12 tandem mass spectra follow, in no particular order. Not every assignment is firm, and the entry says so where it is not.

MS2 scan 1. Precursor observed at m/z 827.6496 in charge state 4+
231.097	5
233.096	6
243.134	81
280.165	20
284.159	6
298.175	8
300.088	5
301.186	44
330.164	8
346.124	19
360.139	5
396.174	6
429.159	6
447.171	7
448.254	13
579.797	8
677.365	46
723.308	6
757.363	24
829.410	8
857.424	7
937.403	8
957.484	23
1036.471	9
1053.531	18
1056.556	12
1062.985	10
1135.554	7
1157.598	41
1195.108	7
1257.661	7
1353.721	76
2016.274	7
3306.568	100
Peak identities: y3+ 301.186; y4+ 448.254; y6+ 757.363; y8+ 957.484; y9+ 1056.556; y10+ 1157.598; y12+ 1353.721; y12++ 677.365; y22++ 1195.108; b2+ 243.134; b3+ 330.164; y3-NH3+ 284.159; ET internal 231.097; TM internal 233.096; PVT-H2O internal 280.165; PVT internal 298.175; ESE internal 346.124; EET internal 360.139; SEET internal 447.171
Putative peptide: LESEETMVLEAHDAQGDVPVTVTVH(cam)DFPGK
Confidence: long shot, 30%
Other possibilities: LESEETMVLEAHDAQGDVPVTVTVHD(cam)FPGK, long shot, 10%; something else, toss-up, 60%
Localization is not certain.

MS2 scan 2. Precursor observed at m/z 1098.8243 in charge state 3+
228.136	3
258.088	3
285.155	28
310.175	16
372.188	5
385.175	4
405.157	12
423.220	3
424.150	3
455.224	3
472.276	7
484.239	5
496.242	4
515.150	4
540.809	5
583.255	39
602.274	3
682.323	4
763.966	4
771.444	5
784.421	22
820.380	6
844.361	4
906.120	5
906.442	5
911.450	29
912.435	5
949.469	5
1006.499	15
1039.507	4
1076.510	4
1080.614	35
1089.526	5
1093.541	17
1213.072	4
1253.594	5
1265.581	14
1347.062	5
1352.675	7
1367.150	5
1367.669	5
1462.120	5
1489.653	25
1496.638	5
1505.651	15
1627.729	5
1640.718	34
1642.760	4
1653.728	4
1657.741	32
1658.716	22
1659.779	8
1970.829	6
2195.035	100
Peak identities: y3+ 423.220; y4+ 583.255; y5+ 682.323; y8+ 949.469; y9+ 1006.499; y10+ 1093.541; y12+ 1265.581; y15+ 1640.718; y19+ 1970.829; y28++ 1462.120; y29++ 1505.651; b2+ 285.155; b3+ 372.188; b5+ 602.274; b11+ 1253.594; y10-NH3+ 1076.510; y29-H2O++ 1496.638; b4-H2O+ 455.224
Putative peptide: (cam)-VQSTELC(cam)AGHLAGGTDSC(cam)QGDSGGPLVC(cam)FEK
Confidence: long shot, 30%
Other possibilities: something else, likely, 70%

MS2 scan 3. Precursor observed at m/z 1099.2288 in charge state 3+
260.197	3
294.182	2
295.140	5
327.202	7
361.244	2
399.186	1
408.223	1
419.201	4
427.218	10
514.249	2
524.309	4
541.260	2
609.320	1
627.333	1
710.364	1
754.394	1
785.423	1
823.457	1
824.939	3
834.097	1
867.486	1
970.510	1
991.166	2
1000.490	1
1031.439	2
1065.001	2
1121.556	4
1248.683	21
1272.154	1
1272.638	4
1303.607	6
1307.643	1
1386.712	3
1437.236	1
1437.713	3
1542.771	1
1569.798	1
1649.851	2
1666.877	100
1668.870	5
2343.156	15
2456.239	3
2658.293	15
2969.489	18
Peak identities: y2+ 260.197; y3+ 361.244; y4+ 524.309; y6+ 754.394; y7+ 867.486; y11+ 1248.683; y14+ 1569.798; y14++ 785.423; y15+ 1666.877; y17++ 1000.490; y18++ 1065.001; y19++ 1121.556; y20+ 2343.156; y21+ 2456.239; y22++ 1272.154; y23+ 2658.293; y26+ 2969.489; b3+ 327.202; b25++ 1386.712; y15-NH3+ 1649.851; y15-H2O++ 824.939; PPSH internal 419.201; PTLD internal 427.218; PTLDS internal 514.249; PTLDSL internal 627.333
Putative peptide: IVNPTLDSLTLEW(diox)DPPSHPNGILTEYTLK
Confidence: very likely, 85%
Other possibilities: something else, long shot, 15%
Residues the ladder does not order: I1-N3, P4-L6, W13-D14, P16-H18, P19-I22, T24-E25, L28-K29

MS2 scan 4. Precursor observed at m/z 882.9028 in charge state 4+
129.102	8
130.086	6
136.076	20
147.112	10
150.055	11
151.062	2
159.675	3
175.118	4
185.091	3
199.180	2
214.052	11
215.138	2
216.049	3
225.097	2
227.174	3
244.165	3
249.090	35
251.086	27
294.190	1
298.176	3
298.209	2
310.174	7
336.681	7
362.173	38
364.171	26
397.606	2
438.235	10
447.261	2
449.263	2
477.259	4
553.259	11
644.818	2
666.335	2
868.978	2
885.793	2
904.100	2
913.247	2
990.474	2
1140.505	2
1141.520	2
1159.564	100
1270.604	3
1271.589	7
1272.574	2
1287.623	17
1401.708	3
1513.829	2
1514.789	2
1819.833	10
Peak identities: y1+ 147.112; y2+ 310.174; y4+ 438.235; y5+ 553.259; y6+ 666.335; y10+ 1140.505; b5++ 336.681; b10++ 644.818; b15+ 1819.833; y1-H2O+ 129.102; y1-NH3+ 130.086; Imm-Y 136.076
Putative peptide: FRRPDIQYPDATDEDITSHMESEELN(deam)GAYK
Confidence: very likely, 90%
Residues the ladder does not order: F1-D5, I6-D10, A11-D15, I16-M20, E21-E24, G27-A28

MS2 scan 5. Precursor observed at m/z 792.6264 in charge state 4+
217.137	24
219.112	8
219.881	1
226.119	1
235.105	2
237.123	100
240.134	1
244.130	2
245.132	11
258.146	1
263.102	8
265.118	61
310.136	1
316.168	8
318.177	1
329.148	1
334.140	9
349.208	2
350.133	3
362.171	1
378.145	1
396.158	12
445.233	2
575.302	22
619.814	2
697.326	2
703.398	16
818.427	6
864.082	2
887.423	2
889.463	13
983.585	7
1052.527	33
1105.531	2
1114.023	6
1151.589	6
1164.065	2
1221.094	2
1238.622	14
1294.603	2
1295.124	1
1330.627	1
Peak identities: y3+ 349.208; y5+ 575.302; y6+ 703.398; y7+ 818.427; y8+ 889.463; y8++ 445.233; y9+ 1052.527; y10+ 1151.589; y11+ 1238.622; y11++ 619.814; y19++ 1114.023; y22++ 1294.603; b2+ 265.118; b3+ 396.158; b3-H2O+ 378.145; a2+ 237.123; ML-CO internal 217.137; AF internal 219.112; YA internal 235.105; EK-H2O internal 240.134; DK internal 244.130; ML internal 245.132; EK internal 258.146; FD internal 263.102; MLA internal 316.168; AFD internal 334.140; YAD internal 350.133; FDV internal 362.171
Putative peptide: TYMLAFDVNDEKNW(diox)GLSVYADKPETTK
Confidence: likely, 75%
Other possibilities: something else, long shot, 25%

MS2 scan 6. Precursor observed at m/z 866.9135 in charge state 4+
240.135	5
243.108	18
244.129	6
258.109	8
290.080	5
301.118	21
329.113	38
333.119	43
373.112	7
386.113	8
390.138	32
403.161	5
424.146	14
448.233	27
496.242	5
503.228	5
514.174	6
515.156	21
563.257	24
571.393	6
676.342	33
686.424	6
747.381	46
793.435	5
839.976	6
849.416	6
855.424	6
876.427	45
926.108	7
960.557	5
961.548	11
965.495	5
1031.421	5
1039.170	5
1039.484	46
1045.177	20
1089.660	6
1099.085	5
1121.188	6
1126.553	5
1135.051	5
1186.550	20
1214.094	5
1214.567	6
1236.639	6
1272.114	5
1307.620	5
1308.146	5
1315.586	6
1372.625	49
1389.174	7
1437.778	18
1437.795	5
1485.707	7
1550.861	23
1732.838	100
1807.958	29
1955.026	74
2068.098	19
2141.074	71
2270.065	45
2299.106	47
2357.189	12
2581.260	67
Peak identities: y3+ 448.233; y4+ 563.257; y5+ 676.342; y6+ 747.381; y7+ 876.427; y8+ 1039.484; y9+ 1186.550; y10+ 1315.586; y11+ 1372.625; y12+ 1485.707; y19+ 2299.106; y20++ 1214.094; y23+++ 926.108; b2+ 333.119; b3+ 390.138; b4+ 503.228; b3-NH3+ 373.112
Putative peptide: NW(diox)GLSVYADKPETTKEQLGEFYEALDC(cam)LR
Confidence: very likely, 90%
Residues the ladder does not order: N1-W2, S5-V6, Y7-D9, P11-Q17, C27-R29

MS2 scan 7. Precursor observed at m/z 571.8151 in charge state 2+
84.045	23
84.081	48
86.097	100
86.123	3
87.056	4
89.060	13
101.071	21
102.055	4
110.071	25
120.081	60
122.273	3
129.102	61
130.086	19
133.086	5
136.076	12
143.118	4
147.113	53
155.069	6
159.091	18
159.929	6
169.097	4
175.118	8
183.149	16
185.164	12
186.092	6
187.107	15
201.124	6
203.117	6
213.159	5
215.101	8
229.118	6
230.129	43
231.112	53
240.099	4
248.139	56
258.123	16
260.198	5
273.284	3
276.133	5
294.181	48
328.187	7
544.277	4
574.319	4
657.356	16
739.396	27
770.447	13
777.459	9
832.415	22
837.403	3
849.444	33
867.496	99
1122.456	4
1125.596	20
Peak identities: y1+ 147.113; y2+ 294.181; y4+ 544.277; y5+ 657.356; y6+ 770.447; y7+ 867.496; b2+ 276.133; b7+ 849.444; y1-H2O+ 129.102; y1-NH3+ 130.086; b2-H2O+ 258.123; b7-NH3+ 832.415; a1+ 101.071; a2+ 248.139; PILLD(na) internal 574.319; Imm-Q-NH3 84.045; Imm-K-NH3 84.081; Imm-L/I 86.097; Imm-F 120.081
Putative peptide: QFPILLDFK, carrying a sodium ion in place of a proton (+21.982 Da) at an undetermined site
Confidence: very likely, 90%

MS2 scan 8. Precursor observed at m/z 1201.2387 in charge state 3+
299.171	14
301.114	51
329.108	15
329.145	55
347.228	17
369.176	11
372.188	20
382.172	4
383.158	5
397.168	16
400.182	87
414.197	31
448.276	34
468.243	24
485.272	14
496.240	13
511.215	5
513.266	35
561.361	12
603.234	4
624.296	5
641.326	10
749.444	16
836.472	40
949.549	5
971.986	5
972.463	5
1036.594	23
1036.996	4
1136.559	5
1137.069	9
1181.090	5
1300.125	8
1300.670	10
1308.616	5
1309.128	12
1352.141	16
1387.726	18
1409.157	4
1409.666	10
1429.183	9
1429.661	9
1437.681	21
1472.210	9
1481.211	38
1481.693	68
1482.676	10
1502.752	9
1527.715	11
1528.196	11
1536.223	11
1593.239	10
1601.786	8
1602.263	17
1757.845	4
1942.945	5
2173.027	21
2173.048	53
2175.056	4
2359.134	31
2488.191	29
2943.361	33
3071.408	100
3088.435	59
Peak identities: y3+ 347.228; y4+ 448.276; y5+ 561.361; y7+ 749.444; y8+ 836.472; y9+ 949.549; y10+ 1036.594; y13+ 1387.726; y14+ 1502.752; y18+ 1942.945; y18++ 971.986; y20+ 2173.048; y21++ 1136.559; y22+ 2359.134; y23+ 2488.191; y24++ 1308.616; y25++ 1352.141; y26++ 1409.157; y27++ 1437.681; y28++ 1481.211; y30++ 1601.786; b3+ 329.145; b4+ 400.182; b5+ 513.266; b6+ 641.326; b14+ 1429.661; y24-NH3++ 1300.125; y27-NH3++ 1429.183; y28-H2O+ 2943.361; y28-H2O++ 1472.210; y29-H2O+ 3071.408; y29-H2O++ 1536.223; y30-NH3++ 1593.239; b4-H2O+ 382.172; b4-NH3+ 383.158; b5-NH3+ 496.240; b6-NH3+ 624.296; a4+ 372.188; a5+ 485.272; NAL internal 299.171; DNA internal 301.114; DNAL internal 414.197; y21++ isotope 1137.069; y24++ isotope 1309.128; y26++ isotope 1409.666
Putative peptide: VDNALQSGNSQESVTEQD(-h2o)SKDSTYSLSSTLTLSK
Confidence: toss-up, 60%
Other possibilities: VDNALQSGNSQESVTEQDS(-h2o)KDSTYSLSSTLTLSK, long shot, 15%; something else, long shot, 25%
Localization is not certain.

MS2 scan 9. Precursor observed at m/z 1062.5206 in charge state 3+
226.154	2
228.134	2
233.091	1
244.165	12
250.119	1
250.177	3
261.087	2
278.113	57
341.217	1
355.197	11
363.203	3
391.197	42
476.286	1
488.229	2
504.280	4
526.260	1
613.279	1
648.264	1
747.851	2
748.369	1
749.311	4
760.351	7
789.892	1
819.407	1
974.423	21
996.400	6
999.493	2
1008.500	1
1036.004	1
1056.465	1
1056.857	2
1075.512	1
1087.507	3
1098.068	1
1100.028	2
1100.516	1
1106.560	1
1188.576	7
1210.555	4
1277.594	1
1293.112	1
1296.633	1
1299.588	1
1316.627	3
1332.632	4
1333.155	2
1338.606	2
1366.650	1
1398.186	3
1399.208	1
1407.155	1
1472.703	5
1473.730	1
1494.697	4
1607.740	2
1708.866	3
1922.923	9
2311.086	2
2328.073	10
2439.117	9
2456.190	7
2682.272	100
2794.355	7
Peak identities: nothing assigned
Putative peptide: no peptide assigned

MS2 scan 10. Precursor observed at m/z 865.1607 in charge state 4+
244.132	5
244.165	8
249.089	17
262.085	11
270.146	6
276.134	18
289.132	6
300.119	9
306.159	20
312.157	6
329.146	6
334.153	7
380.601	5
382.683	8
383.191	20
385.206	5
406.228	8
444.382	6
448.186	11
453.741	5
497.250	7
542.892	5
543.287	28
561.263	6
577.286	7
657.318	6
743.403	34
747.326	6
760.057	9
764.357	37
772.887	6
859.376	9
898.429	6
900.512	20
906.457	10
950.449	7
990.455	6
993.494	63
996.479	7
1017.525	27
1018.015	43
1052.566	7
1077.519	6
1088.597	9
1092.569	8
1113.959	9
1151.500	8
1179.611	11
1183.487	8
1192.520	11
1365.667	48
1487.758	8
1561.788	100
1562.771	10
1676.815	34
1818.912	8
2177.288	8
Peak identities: y4+ 406.228; y5+ 543.287; y7+ 743.403; y8+ 906.457; y8++ 453.741; y9+ 993.494; y9++ 497.250; y10+ 1092.569; y11+ 1179.611; y13+ 1365.667; y15+ 1561.788; y16+ 1676.815; b2+ 334.153; b4+ 577.286; b8+ 990.455; b9+ 1077.519; b10+ 1192.520; y15-NH3++ 772.887; b7-H2O+ 859.376; a2+ 306.159; FQ internal 276.134; VDP internal 312.157; NVD internal 329.146; PVGE internal 383.191
Putative peptide: WFKN(deam)GNELSDFQTNVDPVGESVSYSIHSTAK
Confidence: likely, 80%
Other possibilities: WFKNGN(deam)ELSDFQTNVDPVGESVSYSIHSTAK, long shot, 10%
Localization is not certain.

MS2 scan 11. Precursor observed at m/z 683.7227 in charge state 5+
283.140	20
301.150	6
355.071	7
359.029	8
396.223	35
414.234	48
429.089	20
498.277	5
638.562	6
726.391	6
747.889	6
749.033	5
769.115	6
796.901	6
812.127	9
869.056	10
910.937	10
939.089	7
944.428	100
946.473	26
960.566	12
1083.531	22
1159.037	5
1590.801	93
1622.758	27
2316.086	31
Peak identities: y4+ 498.277; y6+ 726.391; y8+ 946.473; y9+ 1083.531; y14+ 1590.801; y20+++ 749.033; y21+ 2316.086; y23+++ 869.056; y25+++ 944.428; y29++ 1622.758; GDK internal 301.150; GDKL internal 414.234
Putative peptide: AVGDKLPEC(cam)EAD(-h2o)DGC(cam)PKPPEIAHGYVEHSVR
Confidence: long shot, 10%
Other possibilities: AVGDKLPEC(cam)EADD(-h2o)GC(cam)PKPPEIAHGYVEHSVR, long shot, 10%; AVGD(-h2o)KLPEC(cam)EADDGC(cam)PKPPEIAHGYVEHSVR, long shot, 10%; something else, likely, 70%
Localization is not certain.

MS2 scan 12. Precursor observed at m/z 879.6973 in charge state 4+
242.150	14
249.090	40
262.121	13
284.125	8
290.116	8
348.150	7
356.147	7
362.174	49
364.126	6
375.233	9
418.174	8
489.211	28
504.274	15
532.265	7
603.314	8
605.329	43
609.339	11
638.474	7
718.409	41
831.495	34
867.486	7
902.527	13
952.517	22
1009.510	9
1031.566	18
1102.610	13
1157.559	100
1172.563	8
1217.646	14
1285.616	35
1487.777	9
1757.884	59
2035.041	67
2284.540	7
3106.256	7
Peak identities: y3+ 375.233; y4+ 504.274; y5+ 605.329; y6+ 718.409; y7+ 831.495; y8+ 902.527; y9+ 1031.566; y10+ 1102.610; b2+ 242.150; b9+ 952.517; b12+ 1217.646; b12++ 609.339; GPE internal 284.125; PEE internal 356.147
Putative peptide: LQALDRPASPPAPSGSQQGPEEEAAEALLTETVR
Confidence: very likely, 90%
Residues the ladder does not order: L1-Q2, A3-S9, P10-A12, P13-A24, T32-R34

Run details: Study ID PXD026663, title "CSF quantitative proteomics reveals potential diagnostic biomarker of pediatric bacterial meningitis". Biological source: Homo sapiens. Label-free proteomics of cerebrospinal fluid from children with bacterial meningitis, viral meningitis and non-infected hospital controls. The aim is to find proteins that distinguish bacterial meningitis from the other groups as diagnostic biomarkers. For digestion, trypsin was used. These spectra were measured on Q Exactive. These are deconvoluted peaks, so an ion of higher charge, the precursor included, can appear at its 1+ m/z.